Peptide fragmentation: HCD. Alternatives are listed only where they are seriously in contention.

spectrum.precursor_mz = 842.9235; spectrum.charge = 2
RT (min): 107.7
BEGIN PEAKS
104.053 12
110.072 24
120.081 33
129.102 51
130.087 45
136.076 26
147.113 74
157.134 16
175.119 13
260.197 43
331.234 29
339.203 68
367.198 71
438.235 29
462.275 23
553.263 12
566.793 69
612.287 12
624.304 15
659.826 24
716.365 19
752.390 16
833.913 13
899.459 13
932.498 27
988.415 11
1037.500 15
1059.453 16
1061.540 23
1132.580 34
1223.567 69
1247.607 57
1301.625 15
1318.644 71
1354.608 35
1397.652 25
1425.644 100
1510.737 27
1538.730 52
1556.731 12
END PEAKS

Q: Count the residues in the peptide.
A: It contains 16 residues.

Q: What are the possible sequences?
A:
- [Gln->pyro-Glu]-QAAIADAEQRGEMALK: 0.99

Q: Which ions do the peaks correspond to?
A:
b14: 1425.644
y1: 147.113
y12: 1318.644
b4: 367.198
y10²⁺: 566.793
b12: 1223.567
a4: 339.203
y11: 1247.607
b15: 1538.730
y1-H2O: 129.102
y1-NH3: 130.087
y2: 260.197
b13: 1354.608
y10: 1132.580
b5: 438.235
y3: 331.234
a15: 1510.737
y8: 932.498
a14: 1397.652
y12²⁺: 659.826
y4: 462.275
y9: 1061.540
y13²⁺: 716.365
y12-NH3: 1301.625
b7: 624.304
b10: 1037.500
p-H2O²⁺: 833.913
b12²⁺: 612.287
immonium M: 104.053
b6: 553.263